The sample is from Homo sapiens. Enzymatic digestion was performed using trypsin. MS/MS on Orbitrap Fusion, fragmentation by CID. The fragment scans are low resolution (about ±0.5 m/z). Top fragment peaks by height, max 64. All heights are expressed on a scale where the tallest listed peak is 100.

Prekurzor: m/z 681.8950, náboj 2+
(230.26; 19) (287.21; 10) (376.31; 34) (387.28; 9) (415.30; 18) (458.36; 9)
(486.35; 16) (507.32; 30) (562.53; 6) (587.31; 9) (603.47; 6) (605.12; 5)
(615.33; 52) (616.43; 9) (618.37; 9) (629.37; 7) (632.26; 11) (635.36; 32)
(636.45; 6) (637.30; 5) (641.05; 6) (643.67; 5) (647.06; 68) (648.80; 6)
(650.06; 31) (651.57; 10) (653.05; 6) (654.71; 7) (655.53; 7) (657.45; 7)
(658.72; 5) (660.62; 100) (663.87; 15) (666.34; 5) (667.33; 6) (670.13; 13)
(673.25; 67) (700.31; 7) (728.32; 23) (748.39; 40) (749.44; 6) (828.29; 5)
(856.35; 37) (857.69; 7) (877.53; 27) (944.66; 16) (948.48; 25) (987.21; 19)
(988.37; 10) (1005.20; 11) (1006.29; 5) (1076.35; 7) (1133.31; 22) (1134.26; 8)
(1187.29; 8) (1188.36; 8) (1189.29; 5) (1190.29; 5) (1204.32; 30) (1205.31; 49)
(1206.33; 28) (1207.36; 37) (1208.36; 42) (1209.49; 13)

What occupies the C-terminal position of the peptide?
It is lysine (K).

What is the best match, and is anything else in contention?
* [TMT6plex]-GQAELQMK[TMT6plex] (prob. 99%)

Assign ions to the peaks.
673.25 [precursor-H2O++], 615.33 [b4+], 748.39 [y4+], 856.35 [b6+], 376.31 [y1+], 635.36 [y3+], 507.32 [y2+], 877.53 [y5+], 948.48 [y6+], 728.32 [b5+], 415.30 [b2+], 486.35 [b3+], 287.21 [b1+], 587.31 [a4+], 618.37 [y3-NH3+], 387.28 [a2+], 616.43 [b4+ iso1], 458.36 [a3+], 636.45 [y3+ iso1], 749.44 [y4+ iso1]